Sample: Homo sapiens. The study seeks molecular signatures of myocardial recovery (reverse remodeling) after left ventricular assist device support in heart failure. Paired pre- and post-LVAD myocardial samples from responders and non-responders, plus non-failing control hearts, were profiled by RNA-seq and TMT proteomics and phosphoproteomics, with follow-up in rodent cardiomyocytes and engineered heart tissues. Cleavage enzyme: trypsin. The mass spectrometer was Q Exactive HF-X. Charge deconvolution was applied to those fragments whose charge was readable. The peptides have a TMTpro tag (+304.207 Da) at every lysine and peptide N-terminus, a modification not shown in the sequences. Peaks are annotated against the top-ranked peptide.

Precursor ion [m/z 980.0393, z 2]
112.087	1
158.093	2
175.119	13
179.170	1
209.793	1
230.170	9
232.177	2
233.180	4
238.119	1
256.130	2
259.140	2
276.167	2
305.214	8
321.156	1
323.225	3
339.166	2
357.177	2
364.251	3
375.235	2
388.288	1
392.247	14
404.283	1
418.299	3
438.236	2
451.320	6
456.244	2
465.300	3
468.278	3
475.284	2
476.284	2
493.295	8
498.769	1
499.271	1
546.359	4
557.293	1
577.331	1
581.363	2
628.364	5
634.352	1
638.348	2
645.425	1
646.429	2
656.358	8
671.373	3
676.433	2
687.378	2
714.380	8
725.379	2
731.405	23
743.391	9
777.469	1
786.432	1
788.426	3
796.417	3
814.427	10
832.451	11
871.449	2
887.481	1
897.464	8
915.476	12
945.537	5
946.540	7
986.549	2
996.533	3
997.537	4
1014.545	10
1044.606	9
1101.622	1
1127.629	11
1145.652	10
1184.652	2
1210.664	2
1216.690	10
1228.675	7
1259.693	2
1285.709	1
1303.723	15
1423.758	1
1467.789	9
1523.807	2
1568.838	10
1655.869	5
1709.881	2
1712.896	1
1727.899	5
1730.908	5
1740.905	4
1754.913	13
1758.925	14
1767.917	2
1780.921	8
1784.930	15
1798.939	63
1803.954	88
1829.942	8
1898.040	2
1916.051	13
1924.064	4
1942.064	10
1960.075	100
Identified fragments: imm(R-NH3) 112.09, y1-NH3 158.09, y1 175.12, internal TPG-H2O 238.12, internal TPG 256.13, y2-NH3 259.14, y2 276.17, tag ion 305.21, internal TPGT 357.18, a1 364.25, y3 375.24, b1 392.25, internal PGTTV 456.24, a2 465.30, b2-H2O 475.28, y4 476.28, b2 493.30, internal PGTTVT 557.29, y5 577.33, a3 628.36, y6 634.35, b3-H2O 638.35, b3 656.36, y7-NH3 714.38, b4-H2O 725.38, y7 731.41, b4 743.39, a5 786.43, b5-H2O 796.42, b5 814.43, y8 832.45, a6 887.48, b6-H2O 897.46, b6 915.48, y9 945.54, a7 986.55, b7-H2O 996.53, b7-H2O isotope 997.54, b7 1014.55, y10 1044.61, b8 1127.63, y11 1145.65, b9-H2O 1210.66, y12 1216.69, b9 1228.68, y13-H2O 1285.71, y13 1303.72
Best candidate: STYSATVLTPGTTVTR, high, 99%
Mods: only the fixed ones | Formula: C79[13C]7H144N20[15N]2O29 | Theoretical neutral mass: 1958.0645 Da | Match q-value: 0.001 | Organism: Homo sapiens | Cleavage: one end was not made by the enzyme